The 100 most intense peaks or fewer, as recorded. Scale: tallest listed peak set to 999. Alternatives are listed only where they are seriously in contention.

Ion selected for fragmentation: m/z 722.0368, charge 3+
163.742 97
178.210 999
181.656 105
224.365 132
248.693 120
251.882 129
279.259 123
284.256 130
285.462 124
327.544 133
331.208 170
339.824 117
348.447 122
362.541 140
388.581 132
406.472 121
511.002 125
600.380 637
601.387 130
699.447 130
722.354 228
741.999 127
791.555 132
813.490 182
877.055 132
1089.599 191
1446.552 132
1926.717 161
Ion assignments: y3 +GVR = 331.21, y6 +GLV = 600.38, y7 +V = 699.45, y8 +N = 813.49, y10 +FE = 1089.60, y6 iso1 = 601.39
Peptide candidates:
  IFGDDELGDIFENVGLVGVR, 90%
Elemental formula: C97H150N24O32; Share of listed intensity explained: 28%; Backbone bonds with an ion: 5 of 19; Protein: Methyltransferase type 11 (MSMEI_0095, I7FVJ1); Order taken from the database: I1-I10, F11-E12, G15-V17, G18-R20

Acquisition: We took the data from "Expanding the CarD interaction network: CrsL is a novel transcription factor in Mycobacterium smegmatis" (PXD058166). Sample source (organism): Mycolicibacterium smegmatis. Recorded for this sample: material: cells; genotype: ApeB-FLAG; treatment: anhydrotetracycline induction; dose: 10 ng/mL anhydrotetracycline; time: stationary phase (24 h); medium: Middlebrook 7H9 with 0.2% glycerol and 0.05% Tween 80; extract: anti-FLAG immunoprecipitation eluate. enzyme=trypsin. Instrument: Orbitrap Fusion Lumos, HCD.